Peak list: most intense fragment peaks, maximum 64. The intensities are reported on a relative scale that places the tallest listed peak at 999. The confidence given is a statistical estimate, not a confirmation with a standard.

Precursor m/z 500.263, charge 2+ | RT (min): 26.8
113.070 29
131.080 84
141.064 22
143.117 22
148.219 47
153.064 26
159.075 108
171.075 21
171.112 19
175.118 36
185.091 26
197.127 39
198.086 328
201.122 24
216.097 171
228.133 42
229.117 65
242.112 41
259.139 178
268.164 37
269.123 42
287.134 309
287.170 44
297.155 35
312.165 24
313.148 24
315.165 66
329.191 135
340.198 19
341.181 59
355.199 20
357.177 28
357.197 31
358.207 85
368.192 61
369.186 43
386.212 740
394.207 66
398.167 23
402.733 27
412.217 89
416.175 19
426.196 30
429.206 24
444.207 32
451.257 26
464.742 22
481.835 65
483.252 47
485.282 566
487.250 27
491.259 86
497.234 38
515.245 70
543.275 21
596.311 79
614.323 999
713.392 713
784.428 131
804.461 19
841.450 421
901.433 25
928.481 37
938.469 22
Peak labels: 175.118 [y1 +R] | 329.191 [y3 +PG] | 386.212 [y4 +G] | 485.282 [y5 +V] | 713.392 [y7 +VE] | 357.197 [y7^2] | 784.428 [y8 +A] | 841.450 [y9 +G] | 928.481 [y10 +S] | 464.742 [y10^2] | 159.075 [b2 +AS] | 216.097 [b3 +G] | 287.134 [b4 +A] | 515.245 [b6 +VE] | 312.165 [y3-NH3] | 369.186 [y4-NH3] | 412.217 [y9-H2O^2] | 141.064 [b2-H2O] | 198.086 [b3-H2O] | 269.123 [b4-H2O] | 368.192 [b5-H2O] | 497.234 [b6-H2O] | 131.080 [a2] | 259.139 [a4] | 487.250 [a6] | 491.259 [precursor-H2O^2] | 143.117 [internal AV-CO] | 171.112 [internal AV] | 201.122 [internal VE-CO] | 228.133 [internal GAV] | 229.117 [internal VE] | 315.165 [internal SGAV] | 357.177 [internal GAVE]
Top hit: ASGAVEVGPGR
Probability: 99%
Molecular formula: C41H70N14O15
Monoisotopic mass: 998.5145 Da
Explained intensity: 70%
Precursor neutral mass: 998.511 Da

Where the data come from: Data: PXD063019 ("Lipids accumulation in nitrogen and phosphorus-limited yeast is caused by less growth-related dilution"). The study covers Yarrowia lipolytica and Rhodotorula toruloides. Sample details: strain: IFO0880; material: cells; method: label-free data-dependent acquisition, Orbitrap Fusion Lumos. The proteins were cleaved with trypsin. For these spectra the fragmentation method was HCD.